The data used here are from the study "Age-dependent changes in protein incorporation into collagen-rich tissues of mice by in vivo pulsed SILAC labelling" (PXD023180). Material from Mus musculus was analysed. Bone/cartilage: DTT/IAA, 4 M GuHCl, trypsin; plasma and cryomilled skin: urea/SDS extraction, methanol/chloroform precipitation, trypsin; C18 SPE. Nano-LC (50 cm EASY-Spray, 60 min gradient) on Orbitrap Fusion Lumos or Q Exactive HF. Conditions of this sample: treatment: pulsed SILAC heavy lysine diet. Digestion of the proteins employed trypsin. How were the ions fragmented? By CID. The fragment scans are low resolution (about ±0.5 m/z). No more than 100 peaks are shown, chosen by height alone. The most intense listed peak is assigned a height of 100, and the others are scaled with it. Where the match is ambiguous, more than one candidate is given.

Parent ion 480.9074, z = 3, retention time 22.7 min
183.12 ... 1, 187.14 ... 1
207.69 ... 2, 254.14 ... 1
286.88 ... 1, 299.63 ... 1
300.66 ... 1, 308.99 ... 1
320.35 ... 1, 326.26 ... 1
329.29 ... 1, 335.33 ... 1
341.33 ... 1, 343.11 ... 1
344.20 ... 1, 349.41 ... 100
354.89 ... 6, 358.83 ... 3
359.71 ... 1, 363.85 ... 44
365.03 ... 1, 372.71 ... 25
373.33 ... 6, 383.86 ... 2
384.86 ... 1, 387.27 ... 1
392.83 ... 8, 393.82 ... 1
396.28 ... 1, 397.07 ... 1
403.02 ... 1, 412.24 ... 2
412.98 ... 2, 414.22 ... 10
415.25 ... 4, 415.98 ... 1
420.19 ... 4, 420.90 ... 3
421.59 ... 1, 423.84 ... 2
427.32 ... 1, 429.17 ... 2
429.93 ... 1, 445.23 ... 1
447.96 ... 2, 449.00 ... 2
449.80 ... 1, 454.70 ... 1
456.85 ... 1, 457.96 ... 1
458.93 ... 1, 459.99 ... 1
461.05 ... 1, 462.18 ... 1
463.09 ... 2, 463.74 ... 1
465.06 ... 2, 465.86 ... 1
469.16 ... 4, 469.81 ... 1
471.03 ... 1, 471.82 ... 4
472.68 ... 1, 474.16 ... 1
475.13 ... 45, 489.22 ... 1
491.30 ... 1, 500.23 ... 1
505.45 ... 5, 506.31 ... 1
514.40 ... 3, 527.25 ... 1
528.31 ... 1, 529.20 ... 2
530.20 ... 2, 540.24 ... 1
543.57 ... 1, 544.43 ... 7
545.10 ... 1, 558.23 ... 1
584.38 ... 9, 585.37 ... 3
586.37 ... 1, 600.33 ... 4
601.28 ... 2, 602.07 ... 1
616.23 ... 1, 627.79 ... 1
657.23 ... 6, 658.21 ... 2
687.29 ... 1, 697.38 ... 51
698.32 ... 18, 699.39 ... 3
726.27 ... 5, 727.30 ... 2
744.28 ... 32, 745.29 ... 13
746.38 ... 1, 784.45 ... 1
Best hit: GERGEAGSP(+15.99)GIP(+15.99)GPK, moderate / GERGEAGSP(+15.99)GIPGP(+15.99)K, very low
Peak identities, assuming the first: y7++ (349.41), b8-H2O++ (363.85), b8++ (372.71), y8++ (392.83), y4 (414.22), y4 isotope (415.25), b9-H2O++ (420.19), b9++ (429.17), p-H2O+++ (475.13), b11++ (514.40), b5 (529.20), y6 (584.38), y6 isotope (585.37), b6 (600.33), b6 isotope (601.28), b7 (657.23), b7 isotope (658.21), y7 (697.38), y7 isotope (698.32), b8-H2O (726.27), b8-H2O isotope (727.30), b8 (744.28), b8 isotope (745.29)